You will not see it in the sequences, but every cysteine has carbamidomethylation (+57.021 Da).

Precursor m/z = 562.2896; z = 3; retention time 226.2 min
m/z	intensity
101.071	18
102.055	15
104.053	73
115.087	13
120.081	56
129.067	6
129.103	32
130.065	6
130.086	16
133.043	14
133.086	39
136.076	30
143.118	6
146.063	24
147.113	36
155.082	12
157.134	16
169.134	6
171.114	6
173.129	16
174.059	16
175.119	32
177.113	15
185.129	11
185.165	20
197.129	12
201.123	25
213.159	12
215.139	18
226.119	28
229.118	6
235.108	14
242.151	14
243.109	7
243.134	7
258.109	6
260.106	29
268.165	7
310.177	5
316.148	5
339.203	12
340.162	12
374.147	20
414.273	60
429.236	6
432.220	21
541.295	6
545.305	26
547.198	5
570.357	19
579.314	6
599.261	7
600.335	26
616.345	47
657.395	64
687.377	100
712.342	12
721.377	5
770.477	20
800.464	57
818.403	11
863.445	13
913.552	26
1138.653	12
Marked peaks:
175.119: y1
432.220: y3
545.305: y4
616.345: y5
687.377: y6
800.464: y7
913.552: y8
1138.653: y10
174.059: b1
547.198: b4
146.063: a1
339.203: internal PQI
340.162: internal QNP
374.147: internal MQN
101.071: immonium Q
102.055: immonium E
104.053: immonium M
Top candidate: [+42.0106]-MMQNPQILAALQER
Probability: 0.99
Formula: C71H121N21O22S2; Precursor mass error: +2.0 ppm; Share of listed intensity explained: 39%; Taxon: Homo sapiens

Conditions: The sample was taken from Homo sapiens. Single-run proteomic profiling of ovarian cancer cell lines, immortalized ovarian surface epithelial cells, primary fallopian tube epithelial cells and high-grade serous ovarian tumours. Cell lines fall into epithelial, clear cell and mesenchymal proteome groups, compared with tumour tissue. Recorded for this sample: material: cell line; strain: IOSE7576. How were the ions fragmented? By HCD.